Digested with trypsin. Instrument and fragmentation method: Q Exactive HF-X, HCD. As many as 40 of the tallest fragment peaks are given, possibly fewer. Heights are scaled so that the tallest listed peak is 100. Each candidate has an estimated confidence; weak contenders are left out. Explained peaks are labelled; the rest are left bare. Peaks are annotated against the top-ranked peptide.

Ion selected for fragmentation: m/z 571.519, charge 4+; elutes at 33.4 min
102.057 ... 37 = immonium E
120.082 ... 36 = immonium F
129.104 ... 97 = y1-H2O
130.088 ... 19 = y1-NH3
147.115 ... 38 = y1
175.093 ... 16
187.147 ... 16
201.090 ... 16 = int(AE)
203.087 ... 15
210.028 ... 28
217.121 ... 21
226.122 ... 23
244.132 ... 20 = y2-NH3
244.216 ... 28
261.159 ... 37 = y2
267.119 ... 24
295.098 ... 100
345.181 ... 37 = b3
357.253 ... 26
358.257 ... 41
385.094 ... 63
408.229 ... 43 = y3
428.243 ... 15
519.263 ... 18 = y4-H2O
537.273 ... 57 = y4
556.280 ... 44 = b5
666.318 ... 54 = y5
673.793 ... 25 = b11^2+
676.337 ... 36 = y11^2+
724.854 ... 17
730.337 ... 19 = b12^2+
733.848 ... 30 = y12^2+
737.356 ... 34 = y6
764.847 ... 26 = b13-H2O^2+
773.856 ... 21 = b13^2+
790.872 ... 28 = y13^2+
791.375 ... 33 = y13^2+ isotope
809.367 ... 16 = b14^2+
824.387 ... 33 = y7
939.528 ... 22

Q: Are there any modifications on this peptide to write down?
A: Yes. Present: oxidation on M6.

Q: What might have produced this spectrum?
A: KSEPNM[+15.9949]NDERELSAEEFNK (confidence 0.99)

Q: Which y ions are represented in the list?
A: y1, y2, y3, y4, y5, y6, y7, y11, y12 and y13.

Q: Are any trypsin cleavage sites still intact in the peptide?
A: The missed-cleavage count is 2, with no cut after K1 and R10.

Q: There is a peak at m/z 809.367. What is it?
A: Identity of m/z 809.367: b14^2+ - the first 14 residues (KSEPNMNDERELSA), charge 2+.